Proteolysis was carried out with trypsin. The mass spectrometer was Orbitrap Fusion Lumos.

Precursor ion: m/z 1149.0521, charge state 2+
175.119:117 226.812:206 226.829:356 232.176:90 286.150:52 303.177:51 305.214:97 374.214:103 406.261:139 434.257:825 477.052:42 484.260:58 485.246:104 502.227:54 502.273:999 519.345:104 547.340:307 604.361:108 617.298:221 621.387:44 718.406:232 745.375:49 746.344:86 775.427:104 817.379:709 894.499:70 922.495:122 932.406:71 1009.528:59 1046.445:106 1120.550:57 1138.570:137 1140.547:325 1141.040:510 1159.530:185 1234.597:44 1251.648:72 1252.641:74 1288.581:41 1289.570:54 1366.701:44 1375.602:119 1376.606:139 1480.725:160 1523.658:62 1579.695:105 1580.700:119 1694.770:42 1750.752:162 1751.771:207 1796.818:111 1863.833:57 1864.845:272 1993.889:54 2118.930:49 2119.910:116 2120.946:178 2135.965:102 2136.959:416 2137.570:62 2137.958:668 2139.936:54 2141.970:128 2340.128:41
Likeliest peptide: (+304.21)-EIGNGFSELNDAEDQAQR (very strong, 99%)
Formula: C89[13C]7H150N26[15N]2O37 | Theoretical neutral mass: 2296.0892 Da | Precursor error: +0.2 ppm | Explained intensity: 67% | Bond coverage: 17 of 17 | Residues the ladder does not order: none
Peaks accounted for:
175.119 117 y1
226.812 206 ?
226.829 356 ?
232.176 90 ?
286.150 52 y2-NH3
303.177 51 y2
305.214 97 intact tag
374.214 103 y3
406.261 139 a1
434.257 825 b1
477.052 42 ?
484.260 58 y4-H2O
485.246 104 y4-NH3
502.227 54 ?
502.273 999 y4
519.345 104 a2
547.340 307 b2
604.361 108 b3
617.298 221 y5
621.387 44 ?
718.406 232 b4
745.375 49 ?
746.344 86 y6
775.427 104 b5
817.379 709 y7
894.499 70 a6
922.495 122 b6
932.406 71 y8
1009.528 59 b7
1046.445 106 y9
1120.550 57 b8-H2O
1138.570 137 b8
1140.547 325 prec-NH3^2+
1141.040 510 prec-NH3^2+ isotope
1159.530 185 y10
1234.597 44 ?
1251.648 72 b9
1252.641 74 b9 isotope
1288.581 41 y11
1289.570 54 ?
1366.701 44 ?
1375.602 119 y12
1376.606 139 y12 isotope
1480.725 160 b11
1523.658 62 ?
1579.695 105 y14
1580.700 119 y14 isotope
1694.770 42 ?
1750.752 162 y16
1751.771 207 ?
1796.818 111 ?
1863.833 57 y17
1864.845 272 ?
1993.889 54 ?
2118.930 49 ?
2119.910 116 ?
2120.946 178 ?
2135.965 102 ?
2136.959 416 ?
2137.570 62 ?
2137.958 668 ?
2139.936 54 ?
2141.970 128 ?
2340.128 41 ?